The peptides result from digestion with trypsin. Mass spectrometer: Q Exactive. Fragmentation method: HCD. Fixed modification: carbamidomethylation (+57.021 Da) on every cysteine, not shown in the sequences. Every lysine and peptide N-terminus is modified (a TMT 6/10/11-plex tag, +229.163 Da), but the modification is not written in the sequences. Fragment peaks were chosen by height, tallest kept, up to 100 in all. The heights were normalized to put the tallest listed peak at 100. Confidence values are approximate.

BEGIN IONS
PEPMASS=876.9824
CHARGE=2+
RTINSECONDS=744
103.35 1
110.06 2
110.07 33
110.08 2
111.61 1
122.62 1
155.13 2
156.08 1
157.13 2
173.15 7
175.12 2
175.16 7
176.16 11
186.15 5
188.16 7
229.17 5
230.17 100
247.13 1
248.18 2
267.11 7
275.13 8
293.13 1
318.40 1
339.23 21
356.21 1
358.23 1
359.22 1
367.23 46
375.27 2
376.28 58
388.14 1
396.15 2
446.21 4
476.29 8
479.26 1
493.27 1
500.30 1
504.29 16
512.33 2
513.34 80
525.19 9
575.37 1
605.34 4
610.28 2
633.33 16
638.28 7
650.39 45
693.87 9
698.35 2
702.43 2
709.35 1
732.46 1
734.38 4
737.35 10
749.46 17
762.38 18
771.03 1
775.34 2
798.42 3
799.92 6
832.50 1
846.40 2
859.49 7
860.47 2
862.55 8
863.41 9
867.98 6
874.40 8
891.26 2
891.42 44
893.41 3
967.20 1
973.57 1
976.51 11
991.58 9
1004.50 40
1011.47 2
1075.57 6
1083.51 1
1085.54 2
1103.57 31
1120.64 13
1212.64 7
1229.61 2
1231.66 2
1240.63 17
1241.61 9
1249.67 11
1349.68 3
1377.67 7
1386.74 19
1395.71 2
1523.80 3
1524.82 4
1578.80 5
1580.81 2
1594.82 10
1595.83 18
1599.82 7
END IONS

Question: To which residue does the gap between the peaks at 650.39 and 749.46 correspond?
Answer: The gap equals 99.07 and corresponds to valine (V), which has a residue mass of 99.07.

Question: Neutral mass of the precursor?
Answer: The calculation (m/z − 1.00728) × 2 returns 1751.950 Da.

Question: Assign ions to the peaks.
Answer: imm. H = 110.07, cleaved tag = 230.17, HH-28 internal = 247.13, HE internal = 267.11, HH internal = 275.13, a1 = 339.23, b1 = 367.23, y1 = 376.28, EEE internal = 388.14, HEE internal = 396.15, b5^2 = 446.21, a2 = 476.29, EIVH internal = 479.26, b2 = 504.29, y2 = 513.34, HEEE internal = 525.19, a3 = 605.34, b3 = 633.33, y3 = 650.39, y9^2 = 693.87, a4 = 734.38, y4 = 749.46, b4 = 762.38, y5 = 862.55, parent-18^2 = 867.98, b5 = 891.42, y6-18 = 973.57, a6 = 976.51, y6 = 991.58, b6 = 1004.50, b7 = 1103.57, y7 = 1120.64, a8 = 1212.64, y8-18 = 1231.66, b8 = 1240.63, y8 = 1249.67, y9 = 1386.74

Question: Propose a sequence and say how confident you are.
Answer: HHEEEIVHHK (99%)

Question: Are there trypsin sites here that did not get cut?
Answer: There are none.

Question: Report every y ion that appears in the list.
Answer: y1, y2, y3, y4, y5, y6, y7, y8 and y9.

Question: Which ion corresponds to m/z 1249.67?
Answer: Assignment for m/z 1249.67: y8, i.e. the last 8 residues (EEEIVHHK), charge 1+.

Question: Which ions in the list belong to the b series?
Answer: b1, b2, b3, b4, b5, b6, b7 and b8.